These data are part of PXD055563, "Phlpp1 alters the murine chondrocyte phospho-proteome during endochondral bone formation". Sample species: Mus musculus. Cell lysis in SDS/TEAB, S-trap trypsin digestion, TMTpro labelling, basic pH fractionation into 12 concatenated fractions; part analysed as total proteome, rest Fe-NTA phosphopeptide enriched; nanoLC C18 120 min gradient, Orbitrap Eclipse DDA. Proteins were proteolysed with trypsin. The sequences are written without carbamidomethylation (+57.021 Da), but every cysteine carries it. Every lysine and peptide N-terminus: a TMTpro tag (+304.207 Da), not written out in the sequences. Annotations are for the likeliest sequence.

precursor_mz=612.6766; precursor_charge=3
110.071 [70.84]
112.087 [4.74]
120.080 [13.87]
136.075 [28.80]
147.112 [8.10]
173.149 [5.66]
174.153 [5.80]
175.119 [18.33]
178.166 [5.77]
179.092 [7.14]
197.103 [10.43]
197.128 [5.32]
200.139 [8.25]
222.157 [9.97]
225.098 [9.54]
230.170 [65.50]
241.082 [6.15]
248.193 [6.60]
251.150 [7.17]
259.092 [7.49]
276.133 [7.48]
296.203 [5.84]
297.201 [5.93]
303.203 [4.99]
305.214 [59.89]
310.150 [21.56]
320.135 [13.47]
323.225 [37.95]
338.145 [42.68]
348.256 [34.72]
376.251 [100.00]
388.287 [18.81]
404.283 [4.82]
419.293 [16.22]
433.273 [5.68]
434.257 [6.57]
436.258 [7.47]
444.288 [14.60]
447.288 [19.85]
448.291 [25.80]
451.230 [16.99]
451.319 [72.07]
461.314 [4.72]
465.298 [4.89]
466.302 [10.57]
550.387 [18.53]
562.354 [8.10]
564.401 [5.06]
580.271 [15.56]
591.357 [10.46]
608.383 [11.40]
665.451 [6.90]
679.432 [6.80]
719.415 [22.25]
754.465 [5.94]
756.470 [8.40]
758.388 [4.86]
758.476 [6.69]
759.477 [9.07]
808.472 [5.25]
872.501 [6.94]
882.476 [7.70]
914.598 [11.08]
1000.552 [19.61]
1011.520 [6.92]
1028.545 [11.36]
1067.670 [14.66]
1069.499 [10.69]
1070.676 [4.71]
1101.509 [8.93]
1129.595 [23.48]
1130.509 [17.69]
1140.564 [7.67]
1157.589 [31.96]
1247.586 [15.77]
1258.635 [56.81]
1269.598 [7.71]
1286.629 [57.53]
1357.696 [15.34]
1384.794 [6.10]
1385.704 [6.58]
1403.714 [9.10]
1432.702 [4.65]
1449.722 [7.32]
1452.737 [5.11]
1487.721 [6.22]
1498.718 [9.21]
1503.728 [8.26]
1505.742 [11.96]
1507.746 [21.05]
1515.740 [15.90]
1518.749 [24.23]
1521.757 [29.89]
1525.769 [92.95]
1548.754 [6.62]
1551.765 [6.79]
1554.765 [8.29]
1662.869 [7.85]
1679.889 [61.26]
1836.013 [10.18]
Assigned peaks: y1 +K = 451.319, y2 +V = 550.387, y3 +E = 679.432, y4 +E = 808.472, b1 +R = 461.314, b2 +F = 608.383, b5 +QYE = 1028.545, b6 +E = 1157.589, b7 +E = 1286.629, b8 +V = 1385.704, y8-H2O = 1357.696, b2-NH3 = 591.357, b3-NH3 = 719.415, b4-NH3 = 882.476, b5-NH3 = 1011.520, b6-NH3 = 1140.564, b7-NH3 = 1269.598, a5 = 1000.552, a6 = 1129.595, a7 = 1258.635, prec = 1836.013, Imm-R-NH3 = 112.087, Imm-F = 120.080, Imm-Y = 136.075, cleaved tag = 305.214
Shortlist:
  RFQYEEEVK (99%)
Share of listed intensity explained: 30%; Cleavages seen: 6 of 8; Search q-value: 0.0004; Taxon: Mus musculus; Neutral mass: 1835.008 Da; Residues the ladder does not order: Q3-E5